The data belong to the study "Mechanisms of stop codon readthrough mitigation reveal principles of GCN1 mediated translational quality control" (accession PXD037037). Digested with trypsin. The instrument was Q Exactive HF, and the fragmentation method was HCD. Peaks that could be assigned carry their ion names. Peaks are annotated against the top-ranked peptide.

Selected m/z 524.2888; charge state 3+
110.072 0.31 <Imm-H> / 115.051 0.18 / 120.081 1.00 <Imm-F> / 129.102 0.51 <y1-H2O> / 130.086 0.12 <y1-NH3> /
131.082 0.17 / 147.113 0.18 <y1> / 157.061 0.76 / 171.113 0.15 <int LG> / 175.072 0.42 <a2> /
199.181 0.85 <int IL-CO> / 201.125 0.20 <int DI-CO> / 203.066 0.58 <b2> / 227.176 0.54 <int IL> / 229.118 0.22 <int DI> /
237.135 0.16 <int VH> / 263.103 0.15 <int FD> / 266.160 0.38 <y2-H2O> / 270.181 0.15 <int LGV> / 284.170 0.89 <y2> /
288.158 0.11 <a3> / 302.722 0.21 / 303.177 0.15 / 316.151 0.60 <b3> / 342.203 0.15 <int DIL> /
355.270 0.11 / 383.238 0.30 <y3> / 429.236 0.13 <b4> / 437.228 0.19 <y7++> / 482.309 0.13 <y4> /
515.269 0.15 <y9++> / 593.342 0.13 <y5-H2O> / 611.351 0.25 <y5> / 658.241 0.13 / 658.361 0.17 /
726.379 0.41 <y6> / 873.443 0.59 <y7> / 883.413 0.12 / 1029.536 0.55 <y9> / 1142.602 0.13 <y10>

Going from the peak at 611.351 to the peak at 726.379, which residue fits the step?
Here the gap is 115.028, a match for aspartate (D) with its residue mass of 115.027.

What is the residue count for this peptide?
Number of residues: 14.

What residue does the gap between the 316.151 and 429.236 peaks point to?
It works out to 113.085, which fits leucine or isoleucine (L/I) (residue mass 113.084).

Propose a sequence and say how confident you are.
SDILLGVFDEVVHK
Est. probability: 99%

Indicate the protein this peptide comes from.
Endoplasmic reticulum lectin 1 (CELE_Y105E8A.2, Q9NF22, Caenorhabditis elegans), residues 382 to 395.

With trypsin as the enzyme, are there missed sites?
No missed sites.